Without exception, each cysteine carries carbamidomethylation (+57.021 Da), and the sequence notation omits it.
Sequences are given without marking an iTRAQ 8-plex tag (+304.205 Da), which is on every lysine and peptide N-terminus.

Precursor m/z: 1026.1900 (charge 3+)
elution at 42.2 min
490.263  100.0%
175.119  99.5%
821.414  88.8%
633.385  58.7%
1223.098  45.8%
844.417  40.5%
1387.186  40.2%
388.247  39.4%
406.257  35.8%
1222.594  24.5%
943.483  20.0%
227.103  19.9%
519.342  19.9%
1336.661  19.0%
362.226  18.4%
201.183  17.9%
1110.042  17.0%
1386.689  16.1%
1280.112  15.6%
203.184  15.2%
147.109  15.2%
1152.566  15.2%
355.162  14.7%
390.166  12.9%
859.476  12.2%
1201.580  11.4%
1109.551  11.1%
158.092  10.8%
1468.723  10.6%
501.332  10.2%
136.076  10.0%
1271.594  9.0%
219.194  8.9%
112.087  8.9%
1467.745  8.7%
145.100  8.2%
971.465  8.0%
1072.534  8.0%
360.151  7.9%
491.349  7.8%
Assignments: 112.087 [imm(R-NH3)], 136.076 [imm(Y)], 158.092 [y1-NH3], 175.119 [y1], 227.103 [internal PE], 355.162 [internal PAAD], 360.151 [y3-NH3], 390.166 [internal PEY], 406.257 [b1], 490.263 [y4], 491.349 [a2], 501.332 [b2-H2O], 519.342 [b2], 633.385 [b3], 821.414 [y15²⁺], 844.417 [y8], 859.476 [b5], 943.483 [y9], 971.465 [y18²⁺], 1072.534 [y10], 1109.551 [y20²⁺], 1201.580 [y11], 1222.594 [y22²⁺], 1223.098 [y22²⁺ iso1], 1467.745 [y13-H2O], 1468.723 [y13-NH3]
Leading candidate: TLNPEYLGQDGVQREEVPAADLSDR
Conf.: 0.99
Modifications: only the fixed ones | Molecular formula: C124[13C]7H210N37[15N]O47 | Mass error: +2.1 ppm | Bond coverage: 12 of 24 | Order taken from the database: P4-E5, Y6-L7, G8-D10, G11-R14, P18-D21, L22-D24

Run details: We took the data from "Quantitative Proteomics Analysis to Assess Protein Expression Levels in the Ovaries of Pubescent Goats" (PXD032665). Sample origin: Capra hircus. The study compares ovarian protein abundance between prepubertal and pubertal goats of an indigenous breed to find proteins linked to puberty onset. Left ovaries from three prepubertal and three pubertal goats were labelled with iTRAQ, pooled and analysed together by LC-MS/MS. Conditions of this sample: strain: Anhui white goat; material: ovary; itraq mix: prepubertal and pubertal ovaries. Proteolytic enzyme: trypsin. The peptides were measured on Q Exactive HF.